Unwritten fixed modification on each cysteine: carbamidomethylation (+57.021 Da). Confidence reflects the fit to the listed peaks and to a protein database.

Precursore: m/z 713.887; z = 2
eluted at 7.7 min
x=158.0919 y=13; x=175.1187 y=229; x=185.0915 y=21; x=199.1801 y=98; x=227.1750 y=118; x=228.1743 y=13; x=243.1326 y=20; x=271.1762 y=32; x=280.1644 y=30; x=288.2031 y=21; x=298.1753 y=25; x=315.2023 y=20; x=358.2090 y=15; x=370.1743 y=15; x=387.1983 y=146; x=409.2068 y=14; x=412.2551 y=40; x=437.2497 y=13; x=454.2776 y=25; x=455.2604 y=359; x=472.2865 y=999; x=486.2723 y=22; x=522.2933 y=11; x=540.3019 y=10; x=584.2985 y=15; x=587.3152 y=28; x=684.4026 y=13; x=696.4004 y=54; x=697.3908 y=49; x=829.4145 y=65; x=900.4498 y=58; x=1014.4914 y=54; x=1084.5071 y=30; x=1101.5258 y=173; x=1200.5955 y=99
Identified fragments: 175.1187 = y1+, 387.1983 = y3+, 587.3152 = y5+, 829.4145 = y7+, 900.4498 = y8+, 1014.4914 = y9+, 1101.5258 = y10+, 1200.5955 = y11+, 227.1750 = b2+, 158.0919 = y1-NH3+, 370.1743 = y3-NH3+, 1084.5071 = y10-NH3+, 199.1801 = a2+, 280.1644 = internal TVP-H2O, 298.1753 = internal TVP
Proposed peptide: LLVSNANQTVPDR (confidence 0.99)
Modified residues: none | Molecular formula: C60H103N19O21 | Theoretical neutral mass: 1425.7576 Da | Explained intensity: 40% | Bond coverage: 8 of 12 | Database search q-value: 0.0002 | Precursor neutral mass: 1425.759 Da | Order taken from the database: N7-Q8, T9-V10, P11-D12

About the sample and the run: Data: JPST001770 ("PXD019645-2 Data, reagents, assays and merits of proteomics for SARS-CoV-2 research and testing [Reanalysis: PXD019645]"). Digest: trypsin. Measurements were performed with Orbitrap Fusion Lumos as the instrument.